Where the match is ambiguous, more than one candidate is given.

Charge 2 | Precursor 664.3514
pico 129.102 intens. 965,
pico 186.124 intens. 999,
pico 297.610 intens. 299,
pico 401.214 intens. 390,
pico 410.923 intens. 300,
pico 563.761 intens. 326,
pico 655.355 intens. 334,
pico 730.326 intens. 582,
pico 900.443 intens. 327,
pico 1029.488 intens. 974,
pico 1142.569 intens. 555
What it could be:
1) GKLEEQK[GG]PER [0.90]
Modifications: a diglycine remnant of ubiquitin on K7
Formula: C55H94N18O20
Precursor mass error: -0.7 ppm
Intensity explained: 59%
Protein match: Translationally-controlled tumor protein (Tpt1, P63028)
Location: 101-110
Measured neutral mass: 1326.688 Da
Residues whose order the peaks leave open: G1-K2, E5-K7, P8-R10
What each peak is:
pico 129.102 intens. 965 = unassigned,
pico 186.124 intens. 999 = b2,
pico 297.610 intens. 299 = unassigned,
pico 401.214 intens. 390 = y3,
pico 410.923 intens. 300 = unassigned,
pico 563.761 intens. 326 = unassigned,
pico 655.355 intens. 334 = parent-H2O^2,
pico 730.326 intens. 582 = unassigned,
pico 900.443 intens. 327 = y6,
pico 1029.488 intens. 974 = y7,
pico 1142.569 intens. 555 = y8

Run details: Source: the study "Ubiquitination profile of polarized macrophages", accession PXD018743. Organism(s): Mus musculus. The sample: material: macrophages; treatment: vehicle (PBS); extract: K-ε-GG ubiquitin remnant peptide enrichment. Protease: trypsin. For these measurements the instrument was Q Exactive and fragmentation was done by HCD.